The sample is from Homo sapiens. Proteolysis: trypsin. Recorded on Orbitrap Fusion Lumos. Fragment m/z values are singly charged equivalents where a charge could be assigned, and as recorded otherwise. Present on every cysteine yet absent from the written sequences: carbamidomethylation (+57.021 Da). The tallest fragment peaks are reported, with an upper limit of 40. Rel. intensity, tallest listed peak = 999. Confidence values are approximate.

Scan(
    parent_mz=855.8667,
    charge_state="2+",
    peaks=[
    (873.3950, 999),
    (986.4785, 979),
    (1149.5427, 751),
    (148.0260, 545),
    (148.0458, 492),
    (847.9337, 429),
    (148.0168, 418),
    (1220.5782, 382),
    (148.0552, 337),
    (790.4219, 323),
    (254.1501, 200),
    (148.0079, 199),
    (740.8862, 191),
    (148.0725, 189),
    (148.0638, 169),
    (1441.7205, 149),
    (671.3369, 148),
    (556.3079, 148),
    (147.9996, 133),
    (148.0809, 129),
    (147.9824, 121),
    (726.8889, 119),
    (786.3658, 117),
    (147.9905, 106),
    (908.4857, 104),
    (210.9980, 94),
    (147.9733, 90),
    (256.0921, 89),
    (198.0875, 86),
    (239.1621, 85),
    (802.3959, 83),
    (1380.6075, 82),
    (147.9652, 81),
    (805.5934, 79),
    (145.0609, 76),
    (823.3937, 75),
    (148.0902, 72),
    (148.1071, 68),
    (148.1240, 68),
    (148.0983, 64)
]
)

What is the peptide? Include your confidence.
GSEGCAYLSDDGAATAR(+10) (99%)

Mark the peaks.
556.3079 y6 | 671.3369 y7 | 786.3658 y8 | 873.3950 y9 | 986.4785 y10 | 1149.5427 y11 | 1220.5782 y12 | 1380.6075 y13 | 145.0609 b2 | 256.0921 b3-18

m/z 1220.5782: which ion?
The peak at m/z 1220.5782 is the ion y12, which here means the last 12 residues (AYLSDDGAATAR), charge 1+.